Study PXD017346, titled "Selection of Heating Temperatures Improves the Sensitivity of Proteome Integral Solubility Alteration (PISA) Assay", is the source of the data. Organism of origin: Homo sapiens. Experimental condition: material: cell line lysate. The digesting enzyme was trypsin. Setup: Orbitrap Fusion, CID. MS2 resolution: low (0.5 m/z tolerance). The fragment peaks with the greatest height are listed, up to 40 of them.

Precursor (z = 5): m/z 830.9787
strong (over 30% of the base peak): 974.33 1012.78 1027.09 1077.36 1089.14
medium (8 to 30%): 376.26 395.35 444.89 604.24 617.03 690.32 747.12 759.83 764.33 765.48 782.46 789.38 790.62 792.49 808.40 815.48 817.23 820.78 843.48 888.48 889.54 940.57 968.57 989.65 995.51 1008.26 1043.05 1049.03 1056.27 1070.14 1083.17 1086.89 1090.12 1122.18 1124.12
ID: [TMT6plex]-C[Carbamidomethyl]GENVVGEGTGC[Carbamidomethyl]TAMDQVFHVDC[Carbamidomethyl]FTC[Carbamidomethyl]IIC[Carbamidomethyl]NNK[TMT6plex] (prob. 0.60)
Observed mass: 4149.857 Da
Peak annotations:
789.38 b5
764.33 y4
888.48 b6
604.24 y3
690.32 b4
989.65 b17-18^2
889.54 b6 iso1
376.26 y1
765.48 y4 iso1